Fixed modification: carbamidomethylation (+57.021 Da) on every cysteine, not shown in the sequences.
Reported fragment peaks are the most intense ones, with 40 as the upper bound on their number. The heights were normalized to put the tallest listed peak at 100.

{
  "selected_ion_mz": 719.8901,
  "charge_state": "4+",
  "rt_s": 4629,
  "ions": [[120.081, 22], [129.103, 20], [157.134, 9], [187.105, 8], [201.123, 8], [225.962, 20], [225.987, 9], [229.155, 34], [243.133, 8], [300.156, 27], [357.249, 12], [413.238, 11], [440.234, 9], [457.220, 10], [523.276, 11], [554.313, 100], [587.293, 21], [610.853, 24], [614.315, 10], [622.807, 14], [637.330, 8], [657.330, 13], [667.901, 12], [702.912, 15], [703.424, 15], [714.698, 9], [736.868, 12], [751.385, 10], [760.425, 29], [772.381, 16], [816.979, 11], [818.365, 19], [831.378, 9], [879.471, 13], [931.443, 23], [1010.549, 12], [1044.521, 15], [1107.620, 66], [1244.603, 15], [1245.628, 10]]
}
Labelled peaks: 229.155 = y_2 +PL | 357.249 = y_3 +K | 1010.549 = y_9 | 1107.620 = y_10 +P | 554.313 = y_10(2+) | 610.853 = y_11(2+) +L | 702.912 = y_13(2+) +AI | 760.425 = y_14(2+) +D | 816.979 = y_15(2+) +L | 818.365 = b_9 | 931.443 = b_10 +L | 1044.521 = b_11 +L | 587.293 = b_12(2+) +E | 1244.603 = b_13 +A | 622.807 = b_13(2+) | 736.868 = b_15(2+) +LD | 772.381 = b_16(2+) +A | 457.220 = b_10-H2O(2+) | 243.133 = LE internal | 300.156 = ALD internal | 413.238 = LDAI internal
What it could be:
1. KDGNGSGTTLLEALDAILPPSRPTDKPL (prob. 90%)
Mods: none | Elemental formula: C125H210N34O43 | Theoretical neutral mass: 2875.5291 Da | Mass error: +0.8 ppm | Matched intensity: 69% | Backbone bonds with an ion: 13 of 27 | Measured neutral mass: 2875.531 Da

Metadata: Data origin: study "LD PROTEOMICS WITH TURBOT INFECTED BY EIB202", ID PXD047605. The sample was obtained from Scophthalmus maximus. The sample: material: liver lipid droplets; time: 48 hours post-injection; treatment: PBS injection (control). Proteins were subjected to digestion with trypsin. Measured on Q Exactive HF (HCD).